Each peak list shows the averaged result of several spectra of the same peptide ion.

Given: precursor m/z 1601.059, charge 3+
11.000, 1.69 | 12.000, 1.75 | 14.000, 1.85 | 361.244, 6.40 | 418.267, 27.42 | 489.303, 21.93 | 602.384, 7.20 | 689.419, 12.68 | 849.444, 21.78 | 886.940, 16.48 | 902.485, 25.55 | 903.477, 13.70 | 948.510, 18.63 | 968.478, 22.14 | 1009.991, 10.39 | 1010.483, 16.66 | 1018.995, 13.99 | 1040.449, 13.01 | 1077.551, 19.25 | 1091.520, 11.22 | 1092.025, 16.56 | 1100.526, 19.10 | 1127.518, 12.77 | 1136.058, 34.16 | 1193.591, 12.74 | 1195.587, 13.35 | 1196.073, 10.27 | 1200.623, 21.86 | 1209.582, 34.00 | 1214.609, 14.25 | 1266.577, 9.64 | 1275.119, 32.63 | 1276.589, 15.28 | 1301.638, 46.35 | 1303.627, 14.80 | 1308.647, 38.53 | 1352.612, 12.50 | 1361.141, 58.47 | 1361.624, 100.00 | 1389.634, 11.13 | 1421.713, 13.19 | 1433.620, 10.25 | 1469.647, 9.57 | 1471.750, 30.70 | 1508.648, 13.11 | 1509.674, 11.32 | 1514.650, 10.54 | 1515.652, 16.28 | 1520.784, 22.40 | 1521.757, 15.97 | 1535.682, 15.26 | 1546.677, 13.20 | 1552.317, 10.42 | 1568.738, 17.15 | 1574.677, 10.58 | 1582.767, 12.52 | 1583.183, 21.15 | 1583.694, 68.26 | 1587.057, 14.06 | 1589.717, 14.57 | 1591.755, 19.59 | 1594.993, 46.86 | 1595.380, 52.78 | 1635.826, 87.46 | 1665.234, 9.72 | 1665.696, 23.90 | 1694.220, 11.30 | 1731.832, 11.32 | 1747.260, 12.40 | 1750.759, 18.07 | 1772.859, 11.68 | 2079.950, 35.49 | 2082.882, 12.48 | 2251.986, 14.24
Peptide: TLAAQFN[Deamidated]RPGHDIVDHYTYAFMGDGC[Carbamidomethyl]MMEGISHEVC[Carbamidomethyl]SLAGTLK
Reliability: good, 90%
Alternative assignments: none
Mods: deamidation on N7, carbamidomethylation on C26 and carbamidomethylation on C36 | Formula: C207H314N56O66S5 | Source protein: Transketolase 1 (tktA, P27302) | Position in protein: 132-174 | Protein's organism: Escherichia coli | Order not fixed by the main ion series: T1-R8, P9-V14, Y17-M22, G23-D24, G25-M27, M28-E29, T41-K43
Matched peaks: y3 = 361.244, y4 = 418.267, y5 = 489.303, y6 = 602.384, y7 = 689.419, y8 = 849.444, b8 = 903.477, y9 = 948.510, b18-H2O²⁺ = 1010.483, y19²⁺ = 1040.449, y10 = 1077.551, b19-H2O²⁺ = 1092.025, b20-H2O²⁺ = 1127.518, y11 = 1214.609, b22-H2O²⁺ = 1266.577, y12 = 1301.638, b24-H2O²⁺ = 1352.612, b24²⁺ = 1361.624, y14 = 1471.750, y27²⁺ = 1514.650, b14 = 1521.757, b27²⁺ = 1535.682, y28-NH3²⁺ = 1574.677, y15-H2O = 1582.767, y28²⁺ = 1583.183, y28²⁺+i = 1583.694, parent-NH3³⁺ = 1595.380, b29²⁺ = 1665.696, b30²⁺ = 1694.220, y16 = 1731.832, b31²⁺ = 1750.759, y19 = 2079.950, y21 = 2251.986

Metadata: The sample was obtained from Escherichia coli. Fragmentation technique: HCD.